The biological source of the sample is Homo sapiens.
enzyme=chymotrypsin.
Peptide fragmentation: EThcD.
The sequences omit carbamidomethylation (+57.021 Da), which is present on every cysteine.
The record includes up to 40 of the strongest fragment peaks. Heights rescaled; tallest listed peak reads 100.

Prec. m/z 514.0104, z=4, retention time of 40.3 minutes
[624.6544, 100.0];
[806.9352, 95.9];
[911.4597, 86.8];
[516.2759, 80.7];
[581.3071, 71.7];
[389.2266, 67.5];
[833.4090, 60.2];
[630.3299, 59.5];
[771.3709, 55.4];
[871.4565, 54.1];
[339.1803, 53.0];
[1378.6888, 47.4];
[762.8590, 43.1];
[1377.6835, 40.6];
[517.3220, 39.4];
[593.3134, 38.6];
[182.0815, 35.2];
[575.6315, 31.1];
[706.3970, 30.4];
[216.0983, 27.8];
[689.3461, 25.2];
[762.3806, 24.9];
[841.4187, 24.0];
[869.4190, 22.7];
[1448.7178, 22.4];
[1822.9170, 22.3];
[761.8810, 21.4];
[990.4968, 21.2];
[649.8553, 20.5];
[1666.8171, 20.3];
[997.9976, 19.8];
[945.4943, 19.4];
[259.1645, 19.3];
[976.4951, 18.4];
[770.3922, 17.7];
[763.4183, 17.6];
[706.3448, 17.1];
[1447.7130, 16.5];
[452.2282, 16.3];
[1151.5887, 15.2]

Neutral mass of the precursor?
The m/z less the proton mass (1.00728), all multiplied by 4, is 2052.012 Da.

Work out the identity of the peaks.
mz,ion
182.08,y1
841.42,y14(2+)
869.42,z7
1151.59,z10
1377.68,z12
689.35,z12(2+)
833.41,z14(2+)
911.46,z15(2+)
216.10,b2
575.63,b15(3+)
624.65,b16(3+)
389.23,c3
517.32,c4
259.16,c4(2+)
339.18,c5(2+)
452.23,c7(2+)
516.28,c8(2+)
593.31,c10(2+)
649.86,c11(2+)
706.40,c12(2+)
763.42,c13(2+)
806.94,c14(2+)
871.46,c15(2+)
581.31,c15(3+)
630.33,c16(3+)
1378.69,z12+1
1666.82,z14+1
1822.92,z15+1

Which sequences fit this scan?
SQRKCEPKGPLINSEFY
Probability correct: 99%
Alternatives: none

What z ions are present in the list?
z7, z10, z12, z14 and z15.

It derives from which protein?
Beta-galactosidase (GLB1, P16278), residues 254 to 270.

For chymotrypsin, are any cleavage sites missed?
2 missed, following L11 and F16.